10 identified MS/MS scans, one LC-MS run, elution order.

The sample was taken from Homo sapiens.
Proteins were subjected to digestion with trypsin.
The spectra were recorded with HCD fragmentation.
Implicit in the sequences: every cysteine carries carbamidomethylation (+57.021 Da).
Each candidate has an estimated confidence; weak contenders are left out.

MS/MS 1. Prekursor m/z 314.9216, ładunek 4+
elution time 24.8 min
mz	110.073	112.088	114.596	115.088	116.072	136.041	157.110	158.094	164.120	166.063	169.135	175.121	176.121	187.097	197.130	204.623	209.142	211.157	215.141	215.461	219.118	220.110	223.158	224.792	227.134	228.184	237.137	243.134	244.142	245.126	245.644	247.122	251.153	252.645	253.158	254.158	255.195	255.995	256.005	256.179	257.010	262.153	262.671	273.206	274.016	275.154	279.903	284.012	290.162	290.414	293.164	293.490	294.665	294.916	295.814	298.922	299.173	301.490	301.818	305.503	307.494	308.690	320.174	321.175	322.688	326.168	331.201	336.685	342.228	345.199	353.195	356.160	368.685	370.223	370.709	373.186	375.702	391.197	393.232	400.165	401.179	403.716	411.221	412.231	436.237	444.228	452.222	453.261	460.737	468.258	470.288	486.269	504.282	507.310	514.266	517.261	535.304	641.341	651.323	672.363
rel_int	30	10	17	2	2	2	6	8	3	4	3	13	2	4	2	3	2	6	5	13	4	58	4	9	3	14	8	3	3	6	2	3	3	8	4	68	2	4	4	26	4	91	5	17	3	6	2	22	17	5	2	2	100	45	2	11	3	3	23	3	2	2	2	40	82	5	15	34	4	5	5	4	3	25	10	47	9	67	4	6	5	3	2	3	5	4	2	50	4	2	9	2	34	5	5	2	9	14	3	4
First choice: RVNM[+15.9949]VHIESR [near certain]
Mods: oxidation on M4 | Chemical formula: C51H89N19O16S | Share of listed intensity explained: 42% | Source protein: Tryptophan 5-hydroxylase 2 (TPH2, Q8IWU9)
Marked peaks: y_1 175.121; y_2 262.153; y_3 391.197; y_4 504.282; y_4++ 252.645; y_5 641.341; y_5++ 321.175; y_6++ 370.709; y_7++ 444.228; b_2 256.179; b_3 370.223; b_4 517.261; y_1-H2O 157.110; y_1-NH3 158.094; y_2-H2O 244.142; y_2-NH3 245.126; y_3-H2O 373.186; y_3-H2O++ 187.097; y_4-H2O 486.269; y_7-CH4SO++ 412.231; b_3-NH3 353.195; b_4-CH4SO 453.261; b_6-NH3++ 368.685; a_2 228.184; a_3 342.228; precursor-CH4SO++++ 298.922; immonium H 110.073; immonium R-NH3 112.088; precursor-CH4SO++++ iso1 299.173

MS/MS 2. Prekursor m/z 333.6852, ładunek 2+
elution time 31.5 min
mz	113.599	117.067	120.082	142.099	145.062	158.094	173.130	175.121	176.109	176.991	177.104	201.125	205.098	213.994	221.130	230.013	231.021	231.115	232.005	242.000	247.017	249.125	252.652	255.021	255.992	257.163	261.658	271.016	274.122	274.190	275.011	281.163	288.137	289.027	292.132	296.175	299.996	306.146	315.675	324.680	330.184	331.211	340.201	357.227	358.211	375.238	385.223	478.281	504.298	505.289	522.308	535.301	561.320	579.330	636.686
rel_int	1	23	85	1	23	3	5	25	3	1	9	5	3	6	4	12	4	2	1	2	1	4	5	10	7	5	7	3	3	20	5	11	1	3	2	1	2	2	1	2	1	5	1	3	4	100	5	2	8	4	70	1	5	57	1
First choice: SGFTVR [near certain]
Mods: none | Chemical formula: C29H47N9O9 | Share of listed intensity explained: 85% | Source protein: Tryptophan 5-hydroxylase 2 (TPH2, Q8IWU9)
Marked peaks: y_1 175.121; y_2 274.190; y_3 375.238; y_4 522.308; y_4++ 261.658; y_5 579.330; b_2 145.062; b_3 292.132; y_1-NH3 158.094; y_2-NH3 257.163; y_3-H2O 357.227; y_3-NH3 358.211; y_4-H2O 504.298; y_4-H2O++ 252.652; y_5-H2O 561.320; y_5-H2O++ 281.163; b_3-H2O 274.122; a_2 117.067; precursor-H2O++ 324.680; int(TV-CO) 173.130; int(GF-CO) 177.104; int(TV) 201.125; int(GF) 205.098; int(FT-CO) 221.130; int(FT-H2O) 231.115; int(FT) 249.125; int(GFT-H2O) 288.137; int(GFT) 306.146; immonium F 120.082

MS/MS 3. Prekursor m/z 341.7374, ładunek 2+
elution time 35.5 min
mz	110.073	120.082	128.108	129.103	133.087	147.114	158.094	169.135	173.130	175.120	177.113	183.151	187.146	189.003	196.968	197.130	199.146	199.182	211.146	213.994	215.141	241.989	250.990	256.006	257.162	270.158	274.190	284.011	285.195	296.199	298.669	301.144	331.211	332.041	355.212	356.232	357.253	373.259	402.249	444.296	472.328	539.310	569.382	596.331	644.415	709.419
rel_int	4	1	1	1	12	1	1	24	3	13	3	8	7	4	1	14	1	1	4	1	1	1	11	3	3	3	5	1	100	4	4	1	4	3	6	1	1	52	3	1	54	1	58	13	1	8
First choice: IPVVVR [near certain]
Mods: none | Chemical formula: C32H59N9O7 | Share of listed intensity explained: 76%
Marked peaks: y_1 175.120; y_2 274.190; y_3 373.259; y_4 472.328; y_5 569.382; y_5++ 285.195; b_2 211.146; y_1-NH3 158.094; y_2-NH3 257.162; y_3-NH3 356.232; a_2 183.151; int(PV-CO) 169.135; int(PV) 197.130; int(VV) 199.146; int(PVV) 296.199

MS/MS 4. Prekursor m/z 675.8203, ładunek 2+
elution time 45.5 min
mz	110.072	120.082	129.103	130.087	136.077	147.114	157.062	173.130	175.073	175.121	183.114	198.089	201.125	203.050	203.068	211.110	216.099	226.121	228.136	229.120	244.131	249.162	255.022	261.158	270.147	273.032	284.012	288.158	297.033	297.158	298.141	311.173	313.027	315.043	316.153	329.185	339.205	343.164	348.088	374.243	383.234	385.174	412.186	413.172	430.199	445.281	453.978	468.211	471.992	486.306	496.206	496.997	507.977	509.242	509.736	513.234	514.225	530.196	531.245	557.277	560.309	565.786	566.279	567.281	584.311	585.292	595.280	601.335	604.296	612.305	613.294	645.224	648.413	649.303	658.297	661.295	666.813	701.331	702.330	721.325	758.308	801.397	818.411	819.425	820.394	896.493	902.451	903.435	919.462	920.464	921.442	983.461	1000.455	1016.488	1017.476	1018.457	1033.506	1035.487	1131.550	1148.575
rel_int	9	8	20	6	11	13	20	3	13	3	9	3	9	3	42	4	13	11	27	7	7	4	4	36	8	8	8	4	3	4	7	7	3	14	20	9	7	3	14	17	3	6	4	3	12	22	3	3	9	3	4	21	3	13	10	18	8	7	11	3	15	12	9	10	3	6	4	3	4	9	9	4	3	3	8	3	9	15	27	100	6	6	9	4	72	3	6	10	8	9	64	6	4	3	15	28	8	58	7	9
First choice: SDLNTVCDALN[+0.9840]K [near certain]
Mods: deamidation on N11 | Chemical formula: C54H91N15O23S | Share of listed intensity explained: 60% | Source protein: Tryptophan 5-hydroxylase 2 (TPH2, Q8IWU9)
Marked peaks: y_1 147.114; y_6 721.325; y_7 820.394; y_8 921.442; y_9 1035.487; y_10 1148.575; b_2 203.068; b_3 316.153; b_4 430.199; b_5 531.245; y_1-H2O 129.103; y_1-NH3 130.087; y_2-H2O 244.131; y_8-H2O 903.435; y_9-H2O 1017.476; y_9-NH3 1018.457; y_9-H2O++ 509.242; y_9-NH3++ 509.736; y_10-NH3 1131.550; y_10-H2O++ 565.786; y_10-NH3++ 566.279; b_3-H2O 298.141; b_4-H2O 412.186; b_4-NH3 413.172; b_5-H2O 513.234; b_6-H2O 612.305; b_6-NH3 613.294; a_2 175.073; a_3 288.158; precursor-H2O++ 666.813; int(TV-CO) 173.130; int(TV-H2O) 183.114; int(NT-H2O) 198.089; int(TV) 201.125; int(NT) 216.099; int(LN) 228.136; int(DL) 229.120; int(LNT-H2O) 311.173; int(LNT) 329.185; int(DLN) 343.164

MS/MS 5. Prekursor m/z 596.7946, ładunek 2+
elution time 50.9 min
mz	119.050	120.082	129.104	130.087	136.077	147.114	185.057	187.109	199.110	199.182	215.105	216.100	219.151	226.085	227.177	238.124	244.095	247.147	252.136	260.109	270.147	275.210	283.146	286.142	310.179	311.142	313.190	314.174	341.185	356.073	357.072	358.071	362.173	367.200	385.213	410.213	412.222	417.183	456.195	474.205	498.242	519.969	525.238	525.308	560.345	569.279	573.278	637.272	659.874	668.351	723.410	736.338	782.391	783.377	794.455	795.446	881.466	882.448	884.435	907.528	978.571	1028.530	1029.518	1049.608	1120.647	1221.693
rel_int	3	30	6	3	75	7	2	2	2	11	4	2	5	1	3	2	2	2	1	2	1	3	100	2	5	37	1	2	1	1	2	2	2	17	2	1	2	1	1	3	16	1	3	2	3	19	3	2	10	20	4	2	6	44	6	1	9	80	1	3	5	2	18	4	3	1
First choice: YFVDVAMGYK [near certain]
Mods: none | Chemical formula: C57H81N11O15S | Share of listed intensity explained: 82% | Source protein: Tryptophan 5-hydroxylase 2 (TPH2, Q8IWU9)
Marked peaks: y_1 147.114; y_2 310.179; y_3 367.200; y_4 498.242; y_5 569.279; y_6 668.351; y_7 783.377; y_8 882.448; y_9 1029.518; b_2 311.142; b_3 410.213; b_4 525.238; y_1-H2O 129.104; y_1-NH3 130.087; a_2 283.146; int(VD-CO) 187.109; int(VD) 215.105; int(FV-CO) 219.151; int(FV) 247.147; int(AMG) 260.109; int(DVA) 286.142; int(VDV) 314.174; int(FVD) 362.173; int(VDVA) 385.213; int(DVAM) 417.183; immonium F 120.082; immonium Y 136.077

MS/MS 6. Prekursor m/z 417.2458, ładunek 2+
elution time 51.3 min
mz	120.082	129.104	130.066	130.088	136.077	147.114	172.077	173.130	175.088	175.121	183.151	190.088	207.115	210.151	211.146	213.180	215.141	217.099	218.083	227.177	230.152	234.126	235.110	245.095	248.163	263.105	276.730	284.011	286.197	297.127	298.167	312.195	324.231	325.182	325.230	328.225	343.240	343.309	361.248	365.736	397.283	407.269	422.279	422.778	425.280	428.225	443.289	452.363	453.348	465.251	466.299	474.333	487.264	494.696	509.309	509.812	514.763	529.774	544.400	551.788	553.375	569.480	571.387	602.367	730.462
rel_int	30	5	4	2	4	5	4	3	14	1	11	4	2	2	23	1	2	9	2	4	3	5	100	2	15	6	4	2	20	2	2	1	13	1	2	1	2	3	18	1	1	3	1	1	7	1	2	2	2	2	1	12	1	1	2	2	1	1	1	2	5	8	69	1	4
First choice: N[+0.9840]FPLLTK [near certain]
Mods: deamidation on N1 | Chemical formula: C40H64N8O11 | Share of listed intensity explained: 76% | Source protein: Tryptophan 5-hydroxylase 2 (TPH2, Q8IWU9)
Marked peaks: y_1 147.114; y_2 248.163; y_3 361.248; y_4 474.333; y_5 571.387; y_5++ 286.197; b_2 263.105; y_1-H2O 129.104; y_1-NH3 130.088; y_2-H2O 230.152; y_3-H2O 343.240; y_5-H2O 553.375; b_2-H2O 245.095; a_2 235.110; int(PL-CO) 183.151; int(PL) 211.146; int(LT) 215.141; int(LL) 227.177; int(PLL) 324.231; int(LLT) 328.225; int(PLLT) 425.280; immonium F 120.082

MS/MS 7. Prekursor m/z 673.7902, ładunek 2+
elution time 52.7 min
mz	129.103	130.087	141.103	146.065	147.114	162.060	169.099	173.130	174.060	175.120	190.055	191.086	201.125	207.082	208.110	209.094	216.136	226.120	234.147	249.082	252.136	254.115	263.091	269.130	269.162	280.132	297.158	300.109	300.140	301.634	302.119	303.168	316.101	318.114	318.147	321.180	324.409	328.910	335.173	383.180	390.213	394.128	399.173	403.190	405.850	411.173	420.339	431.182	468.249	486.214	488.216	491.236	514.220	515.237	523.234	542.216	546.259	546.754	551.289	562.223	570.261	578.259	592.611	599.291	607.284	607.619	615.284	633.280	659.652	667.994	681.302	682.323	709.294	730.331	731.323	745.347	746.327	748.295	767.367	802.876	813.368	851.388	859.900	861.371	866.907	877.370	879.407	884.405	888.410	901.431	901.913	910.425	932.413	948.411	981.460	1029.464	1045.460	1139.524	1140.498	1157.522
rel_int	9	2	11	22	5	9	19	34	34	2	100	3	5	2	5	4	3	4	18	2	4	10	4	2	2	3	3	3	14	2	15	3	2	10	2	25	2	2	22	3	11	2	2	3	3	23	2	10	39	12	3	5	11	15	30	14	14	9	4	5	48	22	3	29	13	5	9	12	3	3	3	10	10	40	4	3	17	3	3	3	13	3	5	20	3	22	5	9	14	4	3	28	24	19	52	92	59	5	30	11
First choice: [+42.0106]-M[+15.9949]QPAMMMFSSK [near certain]
Mods: acetylation on the N-terminus and oxidation on M1 | Chemical formula: C56H91N13O17S4 | Share of listed intensity explained: 48% | Source protein: Tryptophan 5-hydroxylase 2 (TPH2, Q8IWU9)
Marked peaks: y_1 147.114; y_2 234.147; y_3 321.180; y_4 468.249; y_5 599.291; y_6 730.331; y_7 861.371; y_8 932.413; y_9 1029.464; y_9++ 515.237; y_10 1157.522; b_1 190.055; b_2 318.114; b_6 748.295; y_1-H2O 129.103; y_1-NH3 130.087; y_2-H2O 216.136; y_3-H2O 303.168; y_10-H2O 1139.524; y_10-NH3 1140.498; y_10-H2O++ 570.261; b_2-CH4SO 254.115; a_1 162.060; int(PA-CO) 141.103; int(PA) 169.099; int(QP) 226.120; int(MM) 263.091; int(QPA) 297.158; int(PAM) 300.140; int(PAMM) 431.182; int(PAMMM) 562.223; int(PAMMMF) 709.294

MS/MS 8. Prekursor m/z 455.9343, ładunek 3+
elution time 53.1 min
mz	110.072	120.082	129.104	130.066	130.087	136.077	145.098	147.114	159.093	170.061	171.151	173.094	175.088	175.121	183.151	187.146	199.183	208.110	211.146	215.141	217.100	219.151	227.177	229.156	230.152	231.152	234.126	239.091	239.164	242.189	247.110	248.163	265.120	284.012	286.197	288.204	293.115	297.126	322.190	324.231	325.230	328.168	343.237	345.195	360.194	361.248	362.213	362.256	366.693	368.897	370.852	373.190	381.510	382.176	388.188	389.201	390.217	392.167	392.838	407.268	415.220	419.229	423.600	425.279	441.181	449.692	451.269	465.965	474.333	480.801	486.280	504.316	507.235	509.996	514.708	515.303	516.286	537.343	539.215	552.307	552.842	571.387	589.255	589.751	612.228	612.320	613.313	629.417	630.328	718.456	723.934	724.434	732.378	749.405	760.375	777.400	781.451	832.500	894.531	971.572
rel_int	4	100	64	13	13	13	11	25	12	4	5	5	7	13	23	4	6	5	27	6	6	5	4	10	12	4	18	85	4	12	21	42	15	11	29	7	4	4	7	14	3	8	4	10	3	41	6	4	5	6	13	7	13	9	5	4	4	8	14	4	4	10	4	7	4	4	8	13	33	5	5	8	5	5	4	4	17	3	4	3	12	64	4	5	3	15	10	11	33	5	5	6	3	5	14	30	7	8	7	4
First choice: EYLKNFPLLTK [near certain]
Mods: none | Chemical formula: C66H104N14O17 | Share of listed intensity explained: 55% | Source protein: Tryptophan 5-hydroxylase 2 (TPH2, Q8IWU9)
Marked peaks: y_1 147.114; y_2 248.163; y_3 361.248; y_4 474.333; y_5 571.387; y_5++ 286.197; y_6 718.456; y_7 832.500; y_8++ 480.801; y_9++ 537.343; b_2 293.115; y_1-H2O 129.104; y_1-NH3 130.087; y_2-H2O 230.152; y_3-H2O 343.237; y_4-NH3++ 229.156; b_3-H2O 388.188; b_4-H2O 516.286; b_5-H2O 630.328; b_6-H2O 777.400; b_6-H2O++ 389.201; a_2 265.120; int(PL-CO) 183.151; int(LT-CO) 187.146; int(LL-CO) 199.183; int(PL) 211.146; int(LT) 215.141; int(LL) 227.177; int(LK) 242.189; int(PLL) 324.231; int(KNF) 390.217; int(PLLT) 425.279; immonium F 120.082; immonium Y 136.077

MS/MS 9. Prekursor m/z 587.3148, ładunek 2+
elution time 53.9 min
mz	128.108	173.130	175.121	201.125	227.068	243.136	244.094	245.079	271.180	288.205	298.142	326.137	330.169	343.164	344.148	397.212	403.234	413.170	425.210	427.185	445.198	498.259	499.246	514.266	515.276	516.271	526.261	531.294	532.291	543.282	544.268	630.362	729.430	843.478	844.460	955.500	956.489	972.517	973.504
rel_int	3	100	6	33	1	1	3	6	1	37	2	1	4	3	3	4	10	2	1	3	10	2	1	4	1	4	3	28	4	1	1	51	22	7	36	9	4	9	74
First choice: SIEN[+0.9840]VVQDLR [near certain]
Mods: deamidation on N4 | Chemical formula: C49H84N14O19 | Share of listed intensity explained: 91% | Source protein: Tryptophan 5-hydroxylase 2 (TPH2, Q8IWU9)
Marked peaks: y_1 175.121; y_2 288.205; y_3 403.234; y_4 531.294; y_5 630.362; y_6 729.430; y_7 844.460; y_8 973.504; b_2 201.125; b_3 330.169; b_4 445.198; b_5 544.268; y_2-NH3 271.180; y_4-NH3 514.266; y_8-H2O 955.500; b_4-H2O 427.185; b_5-H2O 526.261; a_2 173.130; a_5 516.271; int(EN[+0.9840]-H2O) 227.068; int(IE) 243.136; int(QD) 244.094; int(EN[+0.9840]) 245.079; int(EN[+0.9840]V-H2O) 326.137; int(VQD) 343.164; int(EN[+0.9840]V) 344.148

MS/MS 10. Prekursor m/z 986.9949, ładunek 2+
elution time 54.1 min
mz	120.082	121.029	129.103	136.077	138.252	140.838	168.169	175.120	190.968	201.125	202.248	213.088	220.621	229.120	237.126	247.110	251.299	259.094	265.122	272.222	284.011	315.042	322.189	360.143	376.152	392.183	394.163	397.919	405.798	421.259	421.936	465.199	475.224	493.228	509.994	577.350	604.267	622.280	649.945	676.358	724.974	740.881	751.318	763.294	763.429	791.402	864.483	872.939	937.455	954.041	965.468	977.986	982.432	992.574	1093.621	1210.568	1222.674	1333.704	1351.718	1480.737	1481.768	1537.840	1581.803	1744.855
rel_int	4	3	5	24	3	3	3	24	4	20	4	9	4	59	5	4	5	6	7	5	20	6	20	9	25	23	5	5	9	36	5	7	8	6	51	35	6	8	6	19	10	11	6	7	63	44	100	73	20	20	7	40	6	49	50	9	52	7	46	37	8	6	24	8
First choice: VEYTEEETKTWGVVFR [near certain]
Mods: none | Chemical formula: C90H133N21O29 | Share of listed intensity explained: 82% | Source protein: Tryptophan 5-hydroxylase 2 (TPH2, Q8IWU9)
Marked peaks: y_1 175.120; y_2 322.189; y_3 421.259; y_5 577.350; y_6 763.429; y_7 864.483; y_8 992.574; y_9 1093.621; y_10 1222.674; y_11 1351.718; y_11++ 676.358; y_12 1480.737; y_12++ 740.881; y_13 1581.803; y_13++ 791.402; y_14 1744.855; y_14++ 872.939; y_15++ 937.455; b_2 229.120; b_3 392.183; b_4 493.228; b_5 622.280; b_6 751.318; b_10 1210.568; y_11-H2O 1333.704; b_4-H2O 475.224; b_5-H2O 604.267; a_2 201.125; precursor-H2O++ 977.986; int(YT-CO) 237.126; int(YT-H2O) 247.110; int(EE) 259.094; int(YT) 265.122; int(TEE) 360.143; int(EYT-H2O) 376.152; int(EYT) 394.163; immonium F 120.082; immonium Y 136.077